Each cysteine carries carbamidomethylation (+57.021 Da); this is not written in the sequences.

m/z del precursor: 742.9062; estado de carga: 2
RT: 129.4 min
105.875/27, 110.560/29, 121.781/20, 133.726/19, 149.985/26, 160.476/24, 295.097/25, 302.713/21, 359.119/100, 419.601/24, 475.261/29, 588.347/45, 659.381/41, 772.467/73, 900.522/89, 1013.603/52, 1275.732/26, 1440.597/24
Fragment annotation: 475.26: y4, 588.35: y5 +I, 659.38: y6 +A, 772.47: y7 +L, 900.52: y8 +Q, 1013.60: y9 +I, 359.12: b3 +DDQ
Proposed sequence: DDQLIQLAISNVR (confidence 99%)
Modified residues: none
Monoisotopic mass: 1483.7995 Da
Error: -1.1 ppm
Bond coverage: 7 of 12
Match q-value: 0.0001
Observed mass: 1483.798 Da
Residues whose order the peaks leave open: D1-Q3, S10-R13

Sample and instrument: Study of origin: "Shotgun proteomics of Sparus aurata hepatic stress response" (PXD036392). This one is from Sparus aurata. Sample conditions: material: liver; trial: net handling; time: 45 days. Proteins were digested with trypsin. MS instrument: Q Exactive.